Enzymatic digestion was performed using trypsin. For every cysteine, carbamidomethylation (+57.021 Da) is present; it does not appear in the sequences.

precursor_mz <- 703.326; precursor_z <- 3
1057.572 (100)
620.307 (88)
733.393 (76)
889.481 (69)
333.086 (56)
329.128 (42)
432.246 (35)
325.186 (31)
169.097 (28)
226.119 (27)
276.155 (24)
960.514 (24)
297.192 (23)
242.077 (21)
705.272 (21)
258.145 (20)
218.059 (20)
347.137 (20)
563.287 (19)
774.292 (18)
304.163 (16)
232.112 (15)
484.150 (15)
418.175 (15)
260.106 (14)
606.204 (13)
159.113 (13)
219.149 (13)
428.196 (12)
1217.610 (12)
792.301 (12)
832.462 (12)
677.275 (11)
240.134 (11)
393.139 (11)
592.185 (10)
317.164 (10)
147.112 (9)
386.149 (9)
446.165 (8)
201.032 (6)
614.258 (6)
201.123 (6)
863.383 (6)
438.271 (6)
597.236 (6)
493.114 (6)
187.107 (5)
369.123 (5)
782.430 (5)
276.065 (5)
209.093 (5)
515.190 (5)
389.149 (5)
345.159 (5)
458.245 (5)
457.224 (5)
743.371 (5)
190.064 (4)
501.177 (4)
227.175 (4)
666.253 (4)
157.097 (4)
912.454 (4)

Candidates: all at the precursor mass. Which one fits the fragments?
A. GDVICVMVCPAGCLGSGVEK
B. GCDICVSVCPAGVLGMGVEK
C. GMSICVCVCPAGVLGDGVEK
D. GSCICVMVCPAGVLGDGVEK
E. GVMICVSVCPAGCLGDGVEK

Final answer: B, GCDICVSVCPAGVLGMGVEK. Series b and y, matched ions: 3 for A, 17 for B, 3 for C, 5 for D and 4 for E.

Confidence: near certain
What each peak is: 147.112 is y(1), 157.097 is int GV, 159.113 is int VS-28, 169.097 is int PA, 187.107 is int VS, 190.064 is a(2), 218.059 is b(2), 226.119 is int PAG, 232.112 is int CV-28, 258.145 is y(2)-18, 260.106 is int CV, 276.065 is int CD, 276.155 is y(2), 325.186 is int PAGV, 329.128 is int CPA, 333.086 is b(3), 345.159 is int GMGV, 347.137 is int CVS, 386.149 is int CPAG, 389.149 is int CDI, 418.175 is a(4), 428.196 is int VCPA, 432.246 is y(4), 438.271 is int PAGVL, 446.165 is b(4), 563.287 is y(5), 606.204 is b(5), 620.307 is y(6), 677.275 is a(6), 705.272 is b(6), 733.393 is y(7), 743.371 is y(15)-17^2, 774.292 is b(7)-18, 792.301 is b(7), 832.462 is y(8), 889.481 is y(9), 960.514 is y(10), 1057.572 is y(11), 1217.610 is y(12)